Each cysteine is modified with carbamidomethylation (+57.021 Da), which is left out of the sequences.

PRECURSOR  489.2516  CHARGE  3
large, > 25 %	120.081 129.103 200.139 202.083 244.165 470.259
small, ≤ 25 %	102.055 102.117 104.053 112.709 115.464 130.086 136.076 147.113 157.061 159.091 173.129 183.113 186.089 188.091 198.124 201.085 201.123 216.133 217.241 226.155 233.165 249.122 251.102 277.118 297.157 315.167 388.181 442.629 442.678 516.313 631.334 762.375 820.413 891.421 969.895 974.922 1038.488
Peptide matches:
* LSNLFEMDGSKPK	99%
Formula: C64H104N16O21S
Precursor mass error: +3.2 ppm
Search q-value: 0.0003
Protein match: Lipoprotein (HMPREF9195_00249, A0AA87NRG9)
Residues: 645-657
Measured neutral mass: 1464.733 Da
Stretches of unproven order: L1-S2, G9-K11
Fragment assignments: 147.113 [y1], 244.165 [y2], 516.313 [y5], 631.334 [y6], 762.375 [y7], 891.421 [y8], 1038.488 [y9], 201.123 [b2], 315.167 [b3], 129.103 [y1-H2O], 130.086 [y1-NH3], 226.155 [y2-H2O], 183.113 [b2-H2O], 297.157 [b3-H2O], 173.129 [a2], 388.181 [internal DGSK], 102.055 [Imm-E], 104.053 [Imm-M], 120.081 [Imm-F]

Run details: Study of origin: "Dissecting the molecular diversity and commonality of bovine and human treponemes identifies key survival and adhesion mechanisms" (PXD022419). Experimental condition: material: cell pellet. Protease for the digest: trypsin. The spectra were recorded on Q Exactive.